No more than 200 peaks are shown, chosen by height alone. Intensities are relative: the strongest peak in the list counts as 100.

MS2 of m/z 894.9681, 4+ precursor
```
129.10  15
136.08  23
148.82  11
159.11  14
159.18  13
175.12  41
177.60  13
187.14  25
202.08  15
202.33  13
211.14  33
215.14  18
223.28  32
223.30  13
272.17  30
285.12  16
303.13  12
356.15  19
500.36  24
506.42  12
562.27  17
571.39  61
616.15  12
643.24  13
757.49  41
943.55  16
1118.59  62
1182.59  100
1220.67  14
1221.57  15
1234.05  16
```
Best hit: SGGTPEEIKPFVDQLRSYDTLSVNDASVAIVLR (confidence 0.60)
Precursor neutral mass: 3575.843 Da
Peaks accounted for: 136.08 is Y immonium, 175.12 is y1, 202.08 is b3, 285.12 is b4-H2O, 303.13 is b4, 356.15 is int(PEE), 500.36 is y4, 571.39 is y5, 757.49 is y7, 943.55 is y9

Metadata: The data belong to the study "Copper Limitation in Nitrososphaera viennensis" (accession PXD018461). organism=Nitrososphaera viennensis EN76. Sample details: strain: EN76; material: cells; treatment: copper limitation (TETA chelator); time: 13 days; extract: TRIzol protein extract. The proteins had been digested by trypsin. Data were collected on Q Exactive Plus. The peak lists were processed by MaxQuant, which moves fragments of known charge to their 1+ m/z.